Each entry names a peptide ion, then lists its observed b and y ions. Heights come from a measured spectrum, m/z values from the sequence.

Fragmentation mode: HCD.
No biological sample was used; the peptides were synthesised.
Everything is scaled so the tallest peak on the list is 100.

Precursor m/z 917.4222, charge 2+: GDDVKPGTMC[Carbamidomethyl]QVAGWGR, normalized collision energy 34
173.06 9 b2
175.12 40 y1
288.08 100 b3
387.15 12 b4
475.24 11 y4
546.28 6 y5
1319.60 27 y12

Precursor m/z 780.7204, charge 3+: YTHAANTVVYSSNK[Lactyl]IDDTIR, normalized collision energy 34
175.12 61 y1
288.20 12 y2
380.17 8 b7++
389.25 43 y3
402.18 14 b3
429.71 10 b8++
473.21 16 b4
504.28 49 y4
544.25 15 b5
619.30 99 y5
658.29 22 b6
732.39 100 y6
759.34 56 b7
858.41 61 b8
932.50 39 y7
957.48 54 b9
1046.55 40 y8
1120.54 12 b10
1133.58 54 y9
1207.57 6 b11
1220.61 61 y10
1383.68 50 y11
1408.65 5 b13
1482.74 14 y12

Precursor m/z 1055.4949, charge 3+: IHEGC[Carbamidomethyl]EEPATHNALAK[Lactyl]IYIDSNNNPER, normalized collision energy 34
175.12 18 y1
251.15 96 b2
380.19 36 b3
401.21 21 y3
743.34 7 y6
830.38 59 y7
945.40 47 y8
1058.49 44 y9
1155.58 10 y20++
1221.55 100 y10
1334.63 45 y11
1534.75 32 y12
1605.79 33 y13
1718.87 9 y14
1789.91 9 y15